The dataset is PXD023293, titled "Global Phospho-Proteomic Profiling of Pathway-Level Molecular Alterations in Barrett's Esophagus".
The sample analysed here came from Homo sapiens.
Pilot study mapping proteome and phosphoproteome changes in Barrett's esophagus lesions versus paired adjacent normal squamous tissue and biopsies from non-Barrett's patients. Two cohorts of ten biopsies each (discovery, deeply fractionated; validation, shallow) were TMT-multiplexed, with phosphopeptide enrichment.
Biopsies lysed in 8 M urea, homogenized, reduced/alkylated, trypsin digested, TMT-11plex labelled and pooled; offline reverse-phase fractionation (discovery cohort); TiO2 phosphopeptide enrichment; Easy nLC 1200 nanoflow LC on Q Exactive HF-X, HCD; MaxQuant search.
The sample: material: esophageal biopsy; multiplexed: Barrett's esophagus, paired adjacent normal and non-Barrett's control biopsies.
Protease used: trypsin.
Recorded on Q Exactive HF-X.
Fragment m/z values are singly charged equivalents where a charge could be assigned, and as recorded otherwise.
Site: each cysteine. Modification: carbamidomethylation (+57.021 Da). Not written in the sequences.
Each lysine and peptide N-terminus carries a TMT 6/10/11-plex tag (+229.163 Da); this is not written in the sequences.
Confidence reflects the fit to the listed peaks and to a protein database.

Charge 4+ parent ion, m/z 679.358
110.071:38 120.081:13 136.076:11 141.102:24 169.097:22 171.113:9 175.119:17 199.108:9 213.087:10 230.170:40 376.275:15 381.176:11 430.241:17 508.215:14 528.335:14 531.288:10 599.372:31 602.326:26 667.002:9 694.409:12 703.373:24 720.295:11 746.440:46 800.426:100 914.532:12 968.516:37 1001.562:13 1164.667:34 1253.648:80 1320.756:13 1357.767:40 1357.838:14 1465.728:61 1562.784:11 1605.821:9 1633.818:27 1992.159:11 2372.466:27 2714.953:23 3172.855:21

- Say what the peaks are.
  - y_1 +R, 175.119
- y_4 +PSA, 430.241
- y_5 +T, 531.288
- y_6 +A, 602.326
- y_7 +T, 703.373
- y_8 +P, 800.426
- y_10 +PA, 968.516
- b_3 +NLA, 528.335
- b_4 +A, 599.372
- b_5 +F, 746.440
- b_7 +PA, 914.532
- b_8 +S, 1001.562
- b_10 +HD, 1253.648
- b_12 +PD, 1465.728
- b_13 +P, 1562.784
- b_14 +A, 1633.818
- a_14, 1605.821
- internal PA-28, 141.102
- internal PA, 169.097
- internal PT-28, 171.113
- internal PT, 199.108
- internal DP, 213.087
- internal PDPA, 381.176
- internal PASHD, 508.215
- Imm-H, 110.071
- Imm-F, 120.081
- intact tag, 230.170

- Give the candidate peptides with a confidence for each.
  NLAAFPASHDPDPAIPAPTATPSAR
Estimated confidence: 0.99

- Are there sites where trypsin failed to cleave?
  Zero.

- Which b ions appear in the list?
  b3, b4, b5, b7, b8, b10, b12, b13 and b14.